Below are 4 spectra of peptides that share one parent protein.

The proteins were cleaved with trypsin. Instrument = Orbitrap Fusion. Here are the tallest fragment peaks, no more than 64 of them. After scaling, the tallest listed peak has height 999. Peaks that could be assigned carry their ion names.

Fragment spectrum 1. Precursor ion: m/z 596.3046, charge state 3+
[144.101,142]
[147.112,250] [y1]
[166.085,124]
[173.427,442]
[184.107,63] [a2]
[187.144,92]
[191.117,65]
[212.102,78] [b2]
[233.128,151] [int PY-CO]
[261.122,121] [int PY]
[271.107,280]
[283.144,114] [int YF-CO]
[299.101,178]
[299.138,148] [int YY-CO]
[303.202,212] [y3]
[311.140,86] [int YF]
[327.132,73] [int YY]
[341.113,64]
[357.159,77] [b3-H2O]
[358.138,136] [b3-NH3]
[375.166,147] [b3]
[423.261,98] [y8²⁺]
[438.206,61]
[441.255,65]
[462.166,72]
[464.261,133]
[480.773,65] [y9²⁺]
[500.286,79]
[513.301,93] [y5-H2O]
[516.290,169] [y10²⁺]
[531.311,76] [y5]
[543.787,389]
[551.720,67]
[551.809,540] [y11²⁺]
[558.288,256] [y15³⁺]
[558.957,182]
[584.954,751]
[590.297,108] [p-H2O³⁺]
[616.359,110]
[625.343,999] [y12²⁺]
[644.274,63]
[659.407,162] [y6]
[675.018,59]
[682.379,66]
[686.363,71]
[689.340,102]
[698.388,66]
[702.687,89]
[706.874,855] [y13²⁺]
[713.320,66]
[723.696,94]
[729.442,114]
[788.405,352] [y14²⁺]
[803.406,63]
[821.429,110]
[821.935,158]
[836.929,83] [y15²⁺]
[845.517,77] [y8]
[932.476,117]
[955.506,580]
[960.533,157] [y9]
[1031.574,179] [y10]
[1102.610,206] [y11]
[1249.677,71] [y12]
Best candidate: NPYYFAADSVKLDGVK
Chance of being right: 0.99

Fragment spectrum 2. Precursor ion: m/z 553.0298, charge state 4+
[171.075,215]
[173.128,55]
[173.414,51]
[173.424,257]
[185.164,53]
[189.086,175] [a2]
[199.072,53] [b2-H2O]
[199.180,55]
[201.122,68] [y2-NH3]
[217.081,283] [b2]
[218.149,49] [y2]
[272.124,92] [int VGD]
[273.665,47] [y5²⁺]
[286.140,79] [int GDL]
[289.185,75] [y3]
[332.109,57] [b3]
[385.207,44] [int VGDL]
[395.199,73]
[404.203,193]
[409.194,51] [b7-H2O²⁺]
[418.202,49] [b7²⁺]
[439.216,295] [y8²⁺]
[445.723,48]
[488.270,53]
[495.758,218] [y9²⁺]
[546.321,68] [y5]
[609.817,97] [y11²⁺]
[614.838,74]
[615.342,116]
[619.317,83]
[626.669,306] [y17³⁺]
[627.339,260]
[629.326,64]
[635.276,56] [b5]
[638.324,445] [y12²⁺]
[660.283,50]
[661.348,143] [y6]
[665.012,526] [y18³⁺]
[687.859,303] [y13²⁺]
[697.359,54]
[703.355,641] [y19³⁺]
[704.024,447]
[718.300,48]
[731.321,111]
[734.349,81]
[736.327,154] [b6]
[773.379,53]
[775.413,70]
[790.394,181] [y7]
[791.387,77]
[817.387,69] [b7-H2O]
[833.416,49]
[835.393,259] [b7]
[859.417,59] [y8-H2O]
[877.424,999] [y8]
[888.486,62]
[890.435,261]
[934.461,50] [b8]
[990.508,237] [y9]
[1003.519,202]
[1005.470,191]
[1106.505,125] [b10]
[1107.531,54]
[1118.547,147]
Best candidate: TDDFRTVVGDLISEDKEAAK
Chance of being right: 0.99

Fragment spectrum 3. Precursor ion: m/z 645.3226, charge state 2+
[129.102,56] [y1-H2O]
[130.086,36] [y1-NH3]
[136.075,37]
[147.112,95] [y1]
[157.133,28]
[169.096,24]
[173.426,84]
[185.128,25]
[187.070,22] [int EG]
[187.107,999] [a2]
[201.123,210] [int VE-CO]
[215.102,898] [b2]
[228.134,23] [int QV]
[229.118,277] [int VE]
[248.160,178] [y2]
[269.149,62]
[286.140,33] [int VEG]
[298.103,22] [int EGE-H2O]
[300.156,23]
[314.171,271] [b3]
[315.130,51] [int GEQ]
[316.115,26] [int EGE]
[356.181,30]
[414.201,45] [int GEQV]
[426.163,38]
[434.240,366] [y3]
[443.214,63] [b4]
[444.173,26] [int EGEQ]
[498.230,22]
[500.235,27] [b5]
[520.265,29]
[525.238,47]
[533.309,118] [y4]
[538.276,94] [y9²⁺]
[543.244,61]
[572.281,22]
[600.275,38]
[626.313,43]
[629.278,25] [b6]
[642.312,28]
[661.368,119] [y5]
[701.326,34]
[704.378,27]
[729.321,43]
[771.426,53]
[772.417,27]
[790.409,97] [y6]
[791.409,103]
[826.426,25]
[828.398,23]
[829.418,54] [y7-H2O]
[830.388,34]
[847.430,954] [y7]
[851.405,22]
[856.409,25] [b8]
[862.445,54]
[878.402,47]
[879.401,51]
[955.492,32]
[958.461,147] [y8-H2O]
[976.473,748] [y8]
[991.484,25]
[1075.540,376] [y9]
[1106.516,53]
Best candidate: DVVEGEQVWTK
Chance of being right: 0.99

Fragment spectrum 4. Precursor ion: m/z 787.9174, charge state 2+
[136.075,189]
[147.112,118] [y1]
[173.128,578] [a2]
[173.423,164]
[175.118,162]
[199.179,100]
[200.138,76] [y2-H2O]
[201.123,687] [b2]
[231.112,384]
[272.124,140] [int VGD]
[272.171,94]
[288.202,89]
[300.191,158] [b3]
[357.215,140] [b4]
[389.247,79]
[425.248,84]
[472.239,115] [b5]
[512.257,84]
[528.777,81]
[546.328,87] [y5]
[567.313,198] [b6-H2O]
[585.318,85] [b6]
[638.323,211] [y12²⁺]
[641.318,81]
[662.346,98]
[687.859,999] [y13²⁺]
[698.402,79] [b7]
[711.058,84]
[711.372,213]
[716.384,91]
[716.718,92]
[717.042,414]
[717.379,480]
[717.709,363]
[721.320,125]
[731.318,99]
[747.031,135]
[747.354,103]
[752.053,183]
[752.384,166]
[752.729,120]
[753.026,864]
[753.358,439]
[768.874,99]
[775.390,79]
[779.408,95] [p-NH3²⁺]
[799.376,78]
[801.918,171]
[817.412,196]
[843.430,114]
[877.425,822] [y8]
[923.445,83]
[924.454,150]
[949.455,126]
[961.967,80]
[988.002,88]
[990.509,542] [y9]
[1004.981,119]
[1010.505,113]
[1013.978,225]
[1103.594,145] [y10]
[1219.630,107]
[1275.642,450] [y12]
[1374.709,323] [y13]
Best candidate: TVVGDLISEDKEAAK
Chance of being right: 0.99

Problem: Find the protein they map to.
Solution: ABC transporter, substrate-binding protein, family 5 (CLOSTASPAR_05381, C0D7Y4, [Clostridium] asparagiforme).

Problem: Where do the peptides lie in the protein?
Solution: DVVEGEQVWTK (204-214), NPYYFAADSVKLDGVK (241-256), TDDFRTVVGDLISEDKEAAK (360-379), TVVGDLISEDKEAAK (365-379).

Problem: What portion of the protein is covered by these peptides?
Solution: They account for 47 of the protein's 552 residues (9%).